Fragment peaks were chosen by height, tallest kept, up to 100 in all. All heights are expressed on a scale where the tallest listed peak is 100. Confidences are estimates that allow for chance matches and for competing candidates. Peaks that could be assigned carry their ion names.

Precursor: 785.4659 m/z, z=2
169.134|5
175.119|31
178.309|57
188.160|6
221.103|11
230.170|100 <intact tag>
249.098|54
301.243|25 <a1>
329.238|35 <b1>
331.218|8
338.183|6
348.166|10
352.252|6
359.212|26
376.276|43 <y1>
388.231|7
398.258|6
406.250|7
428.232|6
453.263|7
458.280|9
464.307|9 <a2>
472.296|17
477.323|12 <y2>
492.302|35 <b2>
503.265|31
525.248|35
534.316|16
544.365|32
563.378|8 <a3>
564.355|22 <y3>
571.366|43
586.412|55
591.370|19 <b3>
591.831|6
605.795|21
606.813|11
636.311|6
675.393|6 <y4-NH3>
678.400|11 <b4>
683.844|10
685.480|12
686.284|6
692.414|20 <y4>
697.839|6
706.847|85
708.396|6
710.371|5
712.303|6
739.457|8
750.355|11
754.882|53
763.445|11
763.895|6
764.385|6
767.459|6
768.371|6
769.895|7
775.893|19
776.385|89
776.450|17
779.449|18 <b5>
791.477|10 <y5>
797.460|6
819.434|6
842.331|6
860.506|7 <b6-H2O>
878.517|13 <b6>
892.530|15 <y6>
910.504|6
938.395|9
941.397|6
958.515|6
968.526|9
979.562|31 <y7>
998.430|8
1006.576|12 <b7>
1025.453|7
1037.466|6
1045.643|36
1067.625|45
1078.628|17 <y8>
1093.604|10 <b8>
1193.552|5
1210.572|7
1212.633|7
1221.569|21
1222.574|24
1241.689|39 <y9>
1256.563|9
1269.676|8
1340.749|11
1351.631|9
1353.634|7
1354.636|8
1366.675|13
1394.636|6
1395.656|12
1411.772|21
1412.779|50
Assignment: (tmt)-VYVSTVQSTK(tmt) (very strong)
Modifications: a TMT 6/10/11-plex tag on the N-terminus and a TMT 6/10/11-plex tag on K10; Elemental formula: C65[13C]8H122N14[15N]2O21; Precursor mass error: -0.4 ppm; Cleavages seen: 9 of 9; Precursor neutral mass: 1568.917 Da

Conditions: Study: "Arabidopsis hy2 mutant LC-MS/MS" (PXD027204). In terms of species, the sample is from Arabidopsis thaliana. Recorded for this sample: strain: Col-4; material: seedlings; genotype: wild type; medium: half-strength Murashige and Skoog, 1% sucrose, agar; fraction: 5. Proteins were subjected to digestion with trypsin. Instrument = Orbitrap Fusion Lumos; fragmentation = HCD.